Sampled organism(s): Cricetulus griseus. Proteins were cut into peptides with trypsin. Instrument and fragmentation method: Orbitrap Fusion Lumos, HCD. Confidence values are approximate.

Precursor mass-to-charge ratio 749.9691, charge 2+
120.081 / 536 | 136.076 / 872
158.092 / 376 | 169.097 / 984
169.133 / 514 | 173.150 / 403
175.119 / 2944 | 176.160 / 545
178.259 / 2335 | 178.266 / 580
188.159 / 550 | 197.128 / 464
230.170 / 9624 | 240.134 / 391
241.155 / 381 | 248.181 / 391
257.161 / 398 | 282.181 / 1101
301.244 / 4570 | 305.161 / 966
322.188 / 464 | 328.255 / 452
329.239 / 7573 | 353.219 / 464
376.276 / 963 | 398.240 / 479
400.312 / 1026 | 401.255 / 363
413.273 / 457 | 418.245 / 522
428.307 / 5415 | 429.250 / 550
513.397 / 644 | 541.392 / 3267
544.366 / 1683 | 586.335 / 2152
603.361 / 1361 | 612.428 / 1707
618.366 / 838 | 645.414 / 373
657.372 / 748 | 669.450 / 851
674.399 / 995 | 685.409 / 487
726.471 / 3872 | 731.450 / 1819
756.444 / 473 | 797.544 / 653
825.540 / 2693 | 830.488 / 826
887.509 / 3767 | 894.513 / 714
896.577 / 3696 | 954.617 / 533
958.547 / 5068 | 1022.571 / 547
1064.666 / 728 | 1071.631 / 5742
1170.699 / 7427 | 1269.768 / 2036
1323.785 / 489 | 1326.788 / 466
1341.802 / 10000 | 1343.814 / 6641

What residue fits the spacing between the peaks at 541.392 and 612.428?
A gap of 71.036 fits alanine (A), residue mass 71.037.

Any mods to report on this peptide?
Yes (a TMT 6/10/11-plex tag on the N-terminus).

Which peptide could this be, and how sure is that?
* [TMT6plex]-VVLAGGVAPALFR 0.99

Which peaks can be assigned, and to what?
y1 at 175.119 | y2 at 322.188 | y5 at 603.361 | y6 at 674.399 | y8 at 830.488 | y9 at 887.509 | y10 at 958.547 | y11 at 1071.631 | y12 at 1170.699 | b1 at 329.239 | b2 at 428.307 | b3 at 541.392 | b4 at 612.428 | b5 at 669.450 | b6 at 726.471 | b7 at 825.540 | b8 at 896.577 | b10 at 1064.666 | y1-NH3 at 158.092 | y2-NH3 at 305.161 | y3-NH3 at 418.245 | y5-NH3 at 586.335 | y6-NH3 at 657.372 | y7-NH3 at 756.444 | a1 at 301.244 | a2 at 400.312 | a3 at 513.397 | a7 at 797.544 | AP internal at 169.097 | APA internal at 240.134 | PAL internal at 282.181 | APAL internal at 353.219 | PALF internal at 429.250 | imm F at 120.081 | cleaved tag at 230.170

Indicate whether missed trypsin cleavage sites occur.
Zero missed sites.

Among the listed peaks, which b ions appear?
b1, b2, b3, b4, b5, b6, b7, b8 and b10.

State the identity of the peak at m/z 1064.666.
The ion observed at m/z 1064.666 is b10. It represents the first 10 residues (VVLAGGVAPA), charge 1+.